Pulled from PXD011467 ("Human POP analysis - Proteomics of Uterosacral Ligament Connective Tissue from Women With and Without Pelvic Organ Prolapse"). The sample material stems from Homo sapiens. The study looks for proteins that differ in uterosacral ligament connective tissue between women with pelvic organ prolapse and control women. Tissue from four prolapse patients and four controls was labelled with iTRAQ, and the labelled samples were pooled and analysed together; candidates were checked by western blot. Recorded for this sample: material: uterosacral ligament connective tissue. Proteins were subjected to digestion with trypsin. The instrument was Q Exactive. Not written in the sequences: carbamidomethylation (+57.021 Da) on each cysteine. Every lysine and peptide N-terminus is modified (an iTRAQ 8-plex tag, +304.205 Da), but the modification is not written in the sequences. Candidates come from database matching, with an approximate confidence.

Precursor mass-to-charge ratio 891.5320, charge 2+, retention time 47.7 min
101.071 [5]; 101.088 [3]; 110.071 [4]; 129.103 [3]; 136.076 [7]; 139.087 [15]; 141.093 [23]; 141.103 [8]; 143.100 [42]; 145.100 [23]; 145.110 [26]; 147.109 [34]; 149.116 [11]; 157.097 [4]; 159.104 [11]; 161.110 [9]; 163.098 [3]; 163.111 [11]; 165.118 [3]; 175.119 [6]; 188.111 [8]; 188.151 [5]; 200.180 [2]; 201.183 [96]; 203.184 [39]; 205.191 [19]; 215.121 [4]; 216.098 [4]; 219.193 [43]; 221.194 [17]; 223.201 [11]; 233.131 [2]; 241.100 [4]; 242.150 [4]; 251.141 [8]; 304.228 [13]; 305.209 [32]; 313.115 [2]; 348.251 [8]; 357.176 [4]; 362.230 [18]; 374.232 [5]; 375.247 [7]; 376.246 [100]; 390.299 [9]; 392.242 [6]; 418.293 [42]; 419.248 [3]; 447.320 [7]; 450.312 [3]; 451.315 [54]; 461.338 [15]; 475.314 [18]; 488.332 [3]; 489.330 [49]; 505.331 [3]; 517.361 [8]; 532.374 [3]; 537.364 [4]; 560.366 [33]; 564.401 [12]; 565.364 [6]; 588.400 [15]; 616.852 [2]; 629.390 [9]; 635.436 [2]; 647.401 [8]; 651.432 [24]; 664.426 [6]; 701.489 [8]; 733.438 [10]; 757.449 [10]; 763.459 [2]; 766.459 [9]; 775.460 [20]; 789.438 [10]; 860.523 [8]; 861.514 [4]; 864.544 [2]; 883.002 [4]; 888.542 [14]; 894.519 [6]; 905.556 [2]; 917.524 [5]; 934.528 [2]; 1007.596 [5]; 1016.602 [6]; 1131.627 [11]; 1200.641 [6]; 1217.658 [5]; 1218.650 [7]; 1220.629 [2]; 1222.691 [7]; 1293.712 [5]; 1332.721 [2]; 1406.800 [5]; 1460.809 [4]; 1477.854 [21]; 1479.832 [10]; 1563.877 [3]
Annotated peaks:
451.315: y1
564.401: y2
651.432: y3
766.459: y4
894.519: y5
1007.596: y6
1222.691: y8
1293.712: y9
1406.800: y10
376.246: b1
489.330: b2
560.366: b3
647.401: b4
775.460: b5
888.542: b6
1016.602: b7
1131.627: b8
1218.650: b9
629.390: b4-H2O
757.449: b5-H2O
1200.641: b9-H2O
348.251: a1
461.338: a2
532.374: a3
883.002: precursor-NH3^2
357.176: internal LQD
101.071: immonium Q
305.209: cleaved tag
Candidate: ALASQLQDSLK
Chance of being right: 0.99
Mods: only the fixed ones
Molecular formula: C64[13C]14H136N20[15N]2O24
Mass error: -0.8 ppm
Intensity explained: 37%
Organism: Homo sapiens
Precursor neutral mass: 1781.049 Da